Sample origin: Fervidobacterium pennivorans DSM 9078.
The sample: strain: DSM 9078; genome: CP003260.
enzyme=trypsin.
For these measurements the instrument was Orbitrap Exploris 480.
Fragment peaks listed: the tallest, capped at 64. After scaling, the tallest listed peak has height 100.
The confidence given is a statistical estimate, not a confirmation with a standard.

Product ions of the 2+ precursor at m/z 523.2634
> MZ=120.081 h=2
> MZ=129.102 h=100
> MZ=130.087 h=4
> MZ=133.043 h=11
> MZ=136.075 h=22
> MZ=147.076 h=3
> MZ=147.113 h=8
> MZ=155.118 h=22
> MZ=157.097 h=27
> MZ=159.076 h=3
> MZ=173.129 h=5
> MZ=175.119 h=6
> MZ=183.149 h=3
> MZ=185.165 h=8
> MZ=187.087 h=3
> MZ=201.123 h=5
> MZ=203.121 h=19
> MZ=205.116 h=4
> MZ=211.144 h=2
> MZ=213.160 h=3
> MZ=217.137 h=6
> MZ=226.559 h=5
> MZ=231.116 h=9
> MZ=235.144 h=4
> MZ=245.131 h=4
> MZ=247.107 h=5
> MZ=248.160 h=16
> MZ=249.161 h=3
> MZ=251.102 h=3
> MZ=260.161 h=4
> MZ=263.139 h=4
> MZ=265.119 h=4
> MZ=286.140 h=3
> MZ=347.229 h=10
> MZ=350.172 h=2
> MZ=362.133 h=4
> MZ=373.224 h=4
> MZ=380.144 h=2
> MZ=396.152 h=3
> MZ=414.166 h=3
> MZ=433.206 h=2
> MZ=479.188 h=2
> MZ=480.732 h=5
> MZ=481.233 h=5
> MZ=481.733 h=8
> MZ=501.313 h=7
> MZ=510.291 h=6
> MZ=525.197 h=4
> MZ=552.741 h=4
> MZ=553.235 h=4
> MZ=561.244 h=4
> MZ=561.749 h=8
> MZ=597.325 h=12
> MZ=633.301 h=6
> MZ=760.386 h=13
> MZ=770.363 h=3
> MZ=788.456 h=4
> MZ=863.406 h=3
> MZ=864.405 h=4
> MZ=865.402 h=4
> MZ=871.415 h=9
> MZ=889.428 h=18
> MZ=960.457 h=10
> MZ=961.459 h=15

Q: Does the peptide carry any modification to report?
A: Modifications to report: none.

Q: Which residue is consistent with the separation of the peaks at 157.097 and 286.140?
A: Subtraction gives 129.043, which matches the residue mass of glutamate (E) (129.043).

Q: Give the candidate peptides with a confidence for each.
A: GVEYSYVTK
Estimated confidence: 99%

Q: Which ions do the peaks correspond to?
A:
129.102	a2+
130.087	y1-NH3+
136.075	immonium Y
147.113	y1+
157.097	b2+
173.129	internal-VT-CO
201.123	internal-VT
235.144	internal-YV-CO
248.160	y2+
251.102	internal-YS
263.139	internal-YV
286.140	b3+
347.229	y3+
350.172	internal-SYV
362.133	internal-EYS-H2O
380.144	internal-EYS
396.152	internal-YSY-H2O
414.166	internal-YSY
510.291	y4+
597.325	y5+
760.386	y6+
871.415	y7-H2O+
889.428	y7+

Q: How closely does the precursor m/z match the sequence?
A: theoretical_mz=523.2637; error=-0.5 ppm.

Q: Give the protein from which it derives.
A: Arabinose efflux permease family protein (Ferpe_1427, H9UDA5), residues 201 to 209.

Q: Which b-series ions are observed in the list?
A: b2 and b3.